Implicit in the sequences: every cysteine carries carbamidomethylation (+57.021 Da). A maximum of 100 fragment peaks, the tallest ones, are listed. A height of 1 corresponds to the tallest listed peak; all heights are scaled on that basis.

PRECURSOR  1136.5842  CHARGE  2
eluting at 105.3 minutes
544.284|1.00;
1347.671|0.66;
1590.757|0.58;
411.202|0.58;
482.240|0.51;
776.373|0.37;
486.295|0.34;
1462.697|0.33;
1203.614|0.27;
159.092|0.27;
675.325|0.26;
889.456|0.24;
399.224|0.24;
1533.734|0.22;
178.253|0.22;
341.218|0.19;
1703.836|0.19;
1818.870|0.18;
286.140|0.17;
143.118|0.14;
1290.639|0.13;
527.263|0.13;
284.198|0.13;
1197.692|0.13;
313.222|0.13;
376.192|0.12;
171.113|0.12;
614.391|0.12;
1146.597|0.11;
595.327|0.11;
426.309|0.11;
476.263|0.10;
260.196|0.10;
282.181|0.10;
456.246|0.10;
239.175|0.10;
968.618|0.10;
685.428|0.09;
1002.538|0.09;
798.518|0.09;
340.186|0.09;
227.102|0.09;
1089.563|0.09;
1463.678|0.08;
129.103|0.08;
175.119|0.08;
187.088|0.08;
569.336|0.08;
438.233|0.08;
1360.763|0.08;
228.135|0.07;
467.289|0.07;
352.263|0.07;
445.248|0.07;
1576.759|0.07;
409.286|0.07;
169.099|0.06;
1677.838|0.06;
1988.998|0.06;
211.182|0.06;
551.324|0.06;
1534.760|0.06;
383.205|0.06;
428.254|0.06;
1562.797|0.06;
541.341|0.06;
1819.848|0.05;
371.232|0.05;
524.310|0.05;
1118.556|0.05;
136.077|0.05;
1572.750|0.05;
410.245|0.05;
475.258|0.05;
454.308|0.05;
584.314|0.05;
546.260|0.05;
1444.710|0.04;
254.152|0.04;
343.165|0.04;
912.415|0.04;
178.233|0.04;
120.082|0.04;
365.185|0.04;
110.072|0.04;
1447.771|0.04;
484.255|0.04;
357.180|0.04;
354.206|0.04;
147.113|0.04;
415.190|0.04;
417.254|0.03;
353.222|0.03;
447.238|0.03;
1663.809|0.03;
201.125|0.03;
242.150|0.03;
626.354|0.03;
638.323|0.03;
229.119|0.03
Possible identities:
1. GILGLDLGADGSGGSLLTMPAGGSR, 99%
Theoretical neutral mass: 2271.1529 Da
Error: +0.4 ppm
Share of listed intensity explained: 55%
Backbone bonds with an ion: 20 of 24
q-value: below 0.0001
Species: Moorella thermoacetica
Precursor neutral mass: 2271.154 Da
Residues the ladder does not order: G1-I2, P20-A21, G22-S24
Peak identities: y6 (544.284), y15 (1347.671), y18 (1590.757), y8 (776.373), y16 (1462.697), y13 (1203.614), y7 (675.325), y9 (889.456), internal-LGLD (399.224), y17 (1533.734), b4 (341.218), y19 (1703.836), y20 (1818.870), internal-GLD (286.140), a2 (143.118), y14 (1290.639), y6-NH3 (527.263), b3 (284.198), a4 (313.222), y4 (376.192), b2 (171.113), y12 (1146.597), a5 (426.309), y10 (1002.538), y11 (1089.563), y1 (175.119), b6 (569.336), internal-PA (169.099), b6-H2O (551.324), internal-GSLL (371.232), y18-H2O (1572.750), b5 (454.308), internal-DLGA (357.180), internal-SL (201.125), internal-LGA (242.150), internal-LD (229.119)

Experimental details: Species: Moorella thermoacetica ATCC 39073. Sample conditions: strain: ATCC 39073. The digest was prepared with trypsin. Instrument: Orbitrap Fusion Lumos, HCD.